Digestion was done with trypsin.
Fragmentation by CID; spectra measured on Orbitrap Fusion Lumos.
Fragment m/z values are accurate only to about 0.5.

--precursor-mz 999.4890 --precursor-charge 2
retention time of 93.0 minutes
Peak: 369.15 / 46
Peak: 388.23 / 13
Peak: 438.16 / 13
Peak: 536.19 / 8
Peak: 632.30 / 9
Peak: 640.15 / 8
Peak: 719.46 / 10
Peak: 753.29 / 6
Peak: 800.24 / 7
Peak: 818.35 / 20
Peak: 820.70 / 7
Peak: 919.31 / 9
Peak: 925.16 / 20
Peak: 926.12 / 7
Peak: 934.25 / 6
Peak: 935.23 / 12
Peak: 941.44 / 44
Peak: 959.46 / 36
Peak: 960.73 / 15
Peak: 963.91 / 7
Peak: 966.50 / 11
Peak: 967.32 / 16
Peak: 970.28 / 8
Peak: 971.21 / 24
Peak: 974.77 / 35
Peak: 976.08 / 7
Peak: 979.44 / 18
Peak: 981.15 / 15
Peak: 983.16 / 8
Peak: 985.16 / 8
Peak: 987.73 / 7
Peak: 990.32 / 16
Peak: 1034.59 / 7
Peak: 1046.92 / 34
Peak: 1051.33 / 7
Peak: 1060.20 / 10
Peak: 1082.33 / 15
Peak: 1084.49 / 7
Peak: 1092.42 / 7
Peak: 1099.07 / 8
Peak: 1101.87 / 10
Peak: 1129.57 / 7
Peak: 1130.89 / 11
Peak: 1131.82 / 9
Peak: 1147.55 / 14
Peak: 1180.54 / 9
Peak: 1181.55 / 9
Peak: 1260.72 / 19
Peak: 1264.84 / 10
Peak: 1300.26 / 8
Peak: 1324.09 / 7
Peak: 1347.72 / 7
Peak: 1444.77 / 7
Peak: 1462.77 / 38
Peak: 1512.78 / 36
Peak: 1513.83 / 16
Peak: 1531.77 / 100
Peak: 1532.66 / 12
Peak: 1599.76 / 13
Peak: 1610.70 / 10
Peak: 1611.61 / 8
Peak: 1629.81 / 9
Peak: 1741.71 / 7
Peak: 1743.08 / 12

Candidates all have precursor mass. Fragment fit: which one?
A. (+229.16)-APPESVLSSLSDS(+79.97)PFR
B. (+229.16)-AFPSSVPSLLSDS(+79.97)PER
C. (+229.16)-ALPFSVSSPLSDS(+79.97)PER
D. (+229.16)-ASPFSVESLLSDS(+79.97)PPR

(+229.16)-ASPFSVESLLSDS(+79.97)PPR, labeled D.

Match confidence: 99%
Fragment ions: 369.15 = y3+ | 536.19 = y4+ | 1051.33 = y9+ | 1180.54 = y10+ | 1610.70 = y14+ | 388.23 = b2+ | 632.30 = b4+ | 719.46 = b5+ | 818.35 = b6+ | 1034.59 = b8+ | 1147.55 = b9+ | 1260.72 = b10+ | 1347.72 = b11+ | 1462.77 = b12+ | 1629.81 = b13+ | 438.16 = y4-H3PO4+ | 640.15 = y6-H3PO4+ | 753.29 = y7-H3PO4+ | 1181.55 = y11-H3PO4+ | 1512.78 = y14-H3PO4+ | 1599.76 = y15-H3PO4+ | 1129.57 = b9-H2O+ | 1444.77 = b12-H2O+ | 1531.77 = b13-H3PO4+ | 990.32 = precursor-H2O++ | 1532.66 = b13-H3PO4+ M+1